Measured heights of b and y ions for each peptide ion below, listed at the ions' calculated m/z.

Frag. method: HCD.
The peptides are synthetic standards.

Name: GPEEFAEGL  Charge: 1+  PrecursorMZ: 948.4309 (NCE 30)
155.081	41	b(2)
284.124	97	b(3)
413.167	100	b(4)
536.271	19	y(5)
560.235	23	b(5)
631.272	24	b(6)
760.315	30	b(7)

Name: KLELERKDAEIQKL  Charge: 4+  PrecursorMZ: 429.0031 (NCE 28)
132.102	35	y(1)
251.173	13	y(4)++
260.197	30	y(2)
338.198	9	b(8)+++
361.877	9	b(9)+++
367.552	9	y(9)+++
371.229	43	b(3)
388.255	35	y(3)
404.891	13	b(10)+++
442.586	17	b(11)+++
448.261	13	y(11)+++
485.272	17	b(12)+++
491.275	26	y(12)+++
501.340	35	y(4)
506.793	9	b(8)++
527.970	9	b(13)+++
528.970	100	y(13)+++
542.311	9	b(9)++
606.833	35	b(10)++
663.375	17	b(11)++
671.888	17	y(11)++
727.404	17	b(12)++
736.409	13	y(12)++

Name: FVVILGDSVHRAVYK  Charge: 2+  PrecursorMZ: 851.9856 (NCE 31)
147.113	9	y(1)
247.144	85	b(2)
310.176	33	y(2)
346.213	100	b(3)
409.245	6	y(3)
459.297	39	b(4)
480.282	9	y(4)
566.299	6	y(10)++
572.381	6	b(5)
612.348	9	b(11)++
622.841	18	y(11)++
636.383	12	y(5)
647.867	24	b(12)++
679.383	33	y(12)++
697.401	27	b(13)++
728.917	42	y(13)++
773.442	18	y(6)
778.451	6	y(14)++
778.933	18	b(14)++
831.461	6	b(8)
872.510	6	y(7)
959.542	36	y(8)
1067.588	3	b(10)
1074.569	15	y(9)
1131.591	100	y(10)
1223.690	6	b(11)
1244.675	70	y(11)
1294.727	3	b(12)
1357.759	33	y(12)
1393.795	15	b(13)
1456.827	15	y(13)

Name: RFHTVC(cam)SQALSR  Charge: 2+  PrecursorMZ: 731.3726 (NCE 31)
175.119	100	y(1)
262.151	16	y(2)
304.177	20	b(2)
441.236	11	b(3)
508.740	42	b(8)++
544.259	86	b(9)++
574.331	9	y(5)
579.788	32	y(10)++
600.801	14	b(10)++
641.352	24	b(5)
644.317	18	b(11)++
653.322	16	y(11)++
661.363	11	y(6)
821.393	30	y(7)
888.414	10	b(7)
920.462	20	y(8)
1016.473	21	b(8)
1021.510	43	y(9)
1087.510	28	b(9)
1158.568	29	y(10)
1200.594	24	b(10)
1287.626	35	b(11)
1305.637	70	y(11)

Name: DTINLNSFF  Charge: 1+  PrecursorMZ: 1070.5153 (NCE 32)
166.086	4	y(1)
217.082	50	b(2)
313.155	35	y(2)
330.166	46	b(3)
400.187	5	y(3)
444.209	100	b(4)
514.230	19	y(4)
557.293	77	b(5)
627.314	6	y(5)
741.357	13	y(6)
758.368	6	b(7)

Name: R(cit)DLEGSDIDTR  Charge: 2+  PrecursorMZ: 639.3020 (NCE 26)
175.119	4	y(1)
273.119	8	b(2)
276.167	25	y(2)
386.203	9	b(3)
391.194	13	y(3)
446.704	2	y(8)++
503.246	19	y(9)++
504.278	8	y(4)
515.246	6	b(4)
560.759	1	y(10)++
619.305	14	y(5)
706.337	16	y(6)
763.358	100	y(7)
892.401	50	y(8)
1002.437	1	b(9)
1005.485	18	y(9)
1103.485	1	b(10)
1120.512	8	y(10)

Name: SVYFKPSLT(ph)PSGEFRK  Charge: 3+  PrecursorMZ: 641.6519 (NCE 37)
147.113	19	y(1)
187.108	49	b(2)
350.171	20	b(3)
410.719	28	y(7)++
450.282	26	y(3)
497.239	4	b(4)
579.325	5	y(4)
636.346	32	y(5)
649.811	11	y(11)++
723.378	45	y(6)
820.431	100	y(7)
1298.614	8	y(11)

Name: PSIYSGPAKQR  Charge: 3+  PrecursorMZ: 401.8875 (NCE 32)
175.119	64	y(1)
185.092	25	b(2)
298.176	3	b(3)
300.185	24	y(5)++
303.178	18	y(2)
328.696	31	y(6)++
372.212	29	y(7)++
431.272	26	y(3)
453.743	39	y(8)++
461.239	3	b(4)
502.310	39	y(4)
510.285	5	y(9)++
553.801	13	y(10)++
599.362	38	y(5)
605.293	3	b(6)
656.384	55	y(6)
743.416	100	y(7)
906.479	63	y(8)

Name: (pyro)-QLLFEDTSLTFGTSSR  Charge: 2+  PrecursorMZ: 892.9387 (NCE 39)
175.119	41	y(1)
225.123	10	b(2)
262.151	14	y(2)
338.207	83	b(3)
349.183	28	y(3)
450.231	13	y(4)
485.276	24	b(4)
507.252	74	y(5)
614.318	10	b(5)
654.321	73	y(6)
755.368	100	y(7)
830.393	7	b(7)
868.452	48	y(8)
955.484	56	y(9)
1056.532	68	y(10)
1171.559	79	y(11)
1300.602	41	y(12)
1447.670	7	y(13)

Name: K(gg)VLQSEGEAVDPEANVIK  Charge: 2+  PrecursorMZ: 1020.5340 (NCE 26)
147.113	5	y(1)
260.197	10	y(2)
342.214	32	b(2)
359.265	5	y(3)
455.298	36	b(3)
473.308	8	y(4)
544.345	11	y(5)
583.356	27	b(4)
670.388	10	b(5)
770.441	100	y(7)
799.431	22	b(6)
841.405	7	b(15)++
849.931	9	y(16)++
856.452	4	b(7)
885.468	38	y(8)
890.939	12	b(16)++
984.536	21	y(9)
985.495	25	b(8)
1055.573	27	y(10)
1155.600	31	b(10)
1184.616	5	y(11)
1241.637	33	y(12)
1270.627	45	b(11)
1370.680	17	y(13)
1457.712	41	y(14)
1567.760	4	b(14)
1585.770	12	y(15)
1698.854	16	y(16)

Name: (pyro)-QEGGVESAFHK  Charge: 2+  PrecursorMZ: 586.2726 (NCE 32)
147.113	21	y(1)
241.082	19	b(2)
284.172	48	y(2)
298.103	34	b(3)
355.125	90	b(4)
359.680	4	y(6)++
409.214	13	y(7)++
431.240	23	y(3)
437.725	13	y(8)++
454.193	36	b(5)
466.235	32	y(9)++
502.277	21	y(4)
530.757	1	y(10)++
583.236	12	b(6)
589.309	77	y(5)
670.268	2	b(7)
718.352	100	y(6)
817.420	10	y(7)
874.442	3	y(8)
931.463	6	y(9)
1025.432	3	b(10)

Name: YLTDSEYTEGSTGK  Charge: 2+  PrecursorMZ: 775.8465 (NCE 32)
147.113	7	y(1)
204.134	13	y(2)
277.155	62	b(2)
305.182	16	y(3)
378.202	10	b(3)
392.214	14	y(4)
449.235	48	y(5)
493.229	4	b(4)
578.278	25	y(6)
679.326	49	y(7)
842.389	58	y(8)
971.432	23	y(9)
1058.464	48	y(10)
1173.491	39	y(11)
1274.538	100	y(12)
1387.622	7	y(13)

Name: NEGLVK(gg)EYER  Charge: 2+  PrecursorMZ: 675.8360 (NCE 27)
175.119	42	y(1)
244.093	55	b(2)
301.114	38	b(3)
304.162	11	y(2)
414.198	39	b(4)
467.225	15	y(3)
469.241	19	y(6)++
525.783	18	y(7)++
554.293	60	y(8)++
596.267	41	y(4)
618.815	83	y(9)++
838.405	82	y(5)
937.474	83	y(6)
1050.558	17	y(7)
1107.579	100	y(8)
1176.553	12	b(9)

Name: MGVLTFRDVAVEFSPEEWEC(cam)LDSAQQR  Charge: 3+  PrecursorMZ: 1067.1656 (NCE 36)
175.119	27	y(1)
189.069	15	b(2)
288.138	26	b(3)
303.178	17	y(2)
431.236	19	y(3)
502.269	22	b(5)
510.271	4	b(9)++
545.789	4	b(10)++
589.305	100	y(5)
704.332	58	y(6)
805.439	9	b(7)
817.416	38	y(7)
920.466	23	b(8)
977.447	65	y(8)
1019.534	15	b(9)
1090.571	37	b(10)
1106.490	47	y(9)
1189.640	20	b(11)
1292.569	32	y(10)
1318.682	46	b(12)
1421.611	13	y(11)
1465.751	9	b(13)
1534.725	8	y(26)++
1552.783	20	b(14)
1647.707	19	y(13)